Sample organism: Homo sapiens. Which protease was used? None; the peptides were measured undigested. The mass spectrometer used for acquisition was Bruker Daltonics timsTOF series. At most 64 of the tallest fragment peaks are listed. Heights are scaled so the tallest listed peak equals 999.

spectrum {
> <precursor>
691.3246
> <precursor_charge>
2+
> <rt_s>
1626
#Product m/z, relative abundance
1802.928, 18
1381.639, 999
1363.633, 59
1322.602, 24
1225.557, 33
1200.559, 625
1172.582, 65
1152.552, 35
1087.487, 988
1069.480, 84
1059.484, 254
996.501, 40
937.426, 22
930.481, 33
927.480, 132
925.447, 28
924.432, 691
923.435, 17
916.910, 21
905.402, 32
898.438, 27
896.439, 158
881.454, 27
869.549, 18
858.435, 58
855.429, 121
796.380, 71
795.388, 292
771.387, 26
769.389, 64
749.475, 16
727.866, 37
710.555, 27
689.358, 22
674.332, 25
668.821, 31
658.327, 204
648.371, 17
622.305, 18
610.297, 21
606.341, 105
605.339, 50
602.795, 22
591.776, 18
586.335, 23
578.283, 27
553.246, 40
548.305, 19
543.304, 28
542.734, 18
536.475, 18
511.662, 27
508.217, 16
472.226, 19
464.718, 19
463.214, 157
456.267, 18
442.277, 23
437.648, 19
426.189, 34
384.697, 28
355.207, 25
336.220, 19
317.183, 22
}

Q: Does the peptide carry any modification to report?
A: None to report.

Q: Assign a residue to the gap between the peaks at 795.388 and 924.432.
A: The separation is 129.044, consistent with glutamate (E) at residue mass 129.043.

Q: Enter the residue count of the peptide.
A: 10 residues long.

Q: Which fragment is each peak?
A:
1381.639  prec
1087.487  b8
924.432  b7
1200.559  b9
795.388  b6
1059.484  a8
658.327  b5
896.439  a7
1069.480  b8-H2O
796.380  b6 iso1
1172.582  a9
1225.557  y9
925.447  b7 iso1
543.304  b4
591.776  b9-H2O++
456.267  b3

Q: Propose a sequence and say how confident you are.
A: RWISDHEYLY, probability 99%